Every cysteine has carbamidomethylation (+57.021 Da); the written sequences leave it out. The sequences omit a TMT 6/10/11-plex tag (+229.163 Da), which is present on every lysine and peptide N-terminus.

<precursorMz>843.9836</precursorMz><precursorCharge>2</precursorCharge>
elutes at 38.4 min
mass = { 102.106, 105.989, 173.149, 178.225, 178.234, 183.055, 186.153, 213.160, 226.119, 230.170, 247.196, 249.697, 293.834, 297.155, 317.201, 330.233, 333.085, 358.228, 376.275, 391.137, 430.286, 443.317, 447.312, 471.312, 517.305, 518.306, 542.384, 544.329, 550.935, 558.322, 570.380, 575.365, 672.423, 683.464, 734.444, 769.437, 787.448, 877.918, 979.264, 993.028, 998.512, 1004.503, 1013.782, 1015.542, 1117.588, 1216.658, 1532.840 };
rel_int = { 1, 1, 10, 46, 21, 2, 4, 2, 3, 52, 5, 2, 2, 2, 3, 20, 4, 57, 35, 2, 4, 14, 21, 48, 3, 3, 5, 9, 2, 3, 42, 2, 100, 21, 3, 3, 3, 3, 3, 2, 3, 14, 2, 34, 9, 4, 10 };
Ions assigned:
376.28	y1 +K
447.31	y2 +A
575.37	y3 +Q
672.42	y4 +P
787.45	y5 +D
1004.50	y7 +CG
1117.59	y8 +I
1216.66	y9 +V
358.23	b1 +Q
471.31	b2 +I
570.38	b3 +V
683.46	b4 +I
1015.54	b7 +CGD
430.29	y2-NH3
769.44	y5-H2O
998.51	b7-NH3
330.23	a1
443.32	a2
542.38	a3
213.16	internal-IV
226.12	internal-PQ
297.16	internal-PQA
333.09	internal-CGD
230.17	intact tag
Interpretation: QIVICGDPQAK 99%
Elemental formula: C68[13C]8H129N17[15N]2O21S
Monoisotopic mass: 1685.9540 Da
Mass error: -0.8 ppm
Protein match: Spermatogenesis-associated protein 20 (Spata20, Q6T393)
Location: 706-716
Taxon: Rattus norvegicus
Neutral mass: 1685.953 Da
Order not shown by the fragments: C5-G6

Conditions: The material is from Rattus norvegicus. Heated tissue or blood lysates processed with modified SP3, trypsin digestion, TMT10 labelling; shotgun LC-MS/MS on Q Exactive and Orbitrap Fusion Lumos. Digest: trypsin. Fragmentation was done with HCD.